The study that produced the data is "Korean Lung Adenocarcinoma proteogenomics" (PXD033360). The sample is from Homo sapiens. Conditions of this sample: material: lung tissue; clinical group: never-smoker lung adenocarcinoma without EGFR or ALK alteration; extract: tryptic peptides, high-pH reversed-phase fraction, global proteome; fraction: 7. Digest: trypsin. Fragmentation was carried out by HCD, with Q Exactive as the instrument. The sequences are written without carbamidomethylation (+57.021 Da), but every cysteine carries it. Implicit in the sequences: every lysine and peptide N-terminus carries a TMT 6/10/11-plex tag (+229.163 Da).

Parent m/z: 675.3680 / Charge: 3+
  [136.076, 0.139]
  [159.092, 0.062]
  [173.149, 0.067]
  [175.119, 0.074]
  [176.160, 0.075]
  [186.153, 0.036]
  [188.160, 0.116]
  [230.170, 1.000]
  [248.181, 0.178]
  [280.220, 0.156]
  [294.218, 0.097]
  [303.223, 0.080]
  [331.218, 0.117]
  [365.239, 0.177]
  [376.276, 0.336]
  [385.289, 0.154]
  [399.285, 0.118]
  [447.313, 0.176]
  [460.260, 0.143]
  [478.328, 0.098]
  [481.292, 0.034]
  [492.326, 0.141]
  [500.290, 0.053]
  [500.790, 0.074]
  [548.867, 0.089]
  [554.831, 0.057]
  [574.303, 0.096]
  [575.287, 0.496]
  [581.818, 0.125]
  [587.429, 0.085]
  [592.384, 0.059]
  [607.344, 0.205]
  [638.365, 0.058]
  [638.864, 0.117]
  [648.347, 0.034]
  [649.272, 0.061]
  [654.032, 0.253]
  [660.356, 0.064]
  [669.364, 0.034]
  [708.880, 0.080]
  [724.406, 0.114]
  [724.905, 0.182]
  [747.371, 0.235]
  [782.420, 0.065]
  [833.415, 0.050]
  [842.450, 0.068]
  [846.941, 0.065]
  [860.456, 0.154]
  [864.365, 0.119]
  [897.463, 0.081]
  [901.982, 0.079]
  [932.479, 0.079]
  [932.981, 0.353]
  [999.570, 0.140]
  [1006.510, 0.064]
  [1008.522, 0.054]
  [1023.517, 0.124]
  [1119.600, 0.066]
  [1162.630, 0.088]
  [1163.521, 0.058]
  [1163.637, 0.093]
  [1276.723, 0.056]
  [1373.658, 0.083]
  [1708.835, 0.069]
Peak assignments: 230.170: intact tag, 654.032: p-CH4SO+++, 492.326: b4++, 864.365: y8-CH4SO, 399.285: b3++, 294.218: b1++, 548.867: b5++, 587.429: b1, 1373.658: y12-CH4SO, 175.119: y1, 159.092: immonium W, 649.272: y6-CH4SO, 592.384: b6++, 1163.521: y10-CH4SO, 669.364: p-H2O+++
Interpretation: KPIWLSQM(ox)SCSGR
Assignment confidence: high, 90%
Chemical formula: C82[13C]8H148N22[15N]2O24S2; Share of listed intensity explained: 29%; Cleavages seen: 6 of 12; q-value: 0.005; Protein match: CD5 antigen-like (CD5L, O43866); Species: Homo sapiens; Observed mass: 2023.082 Da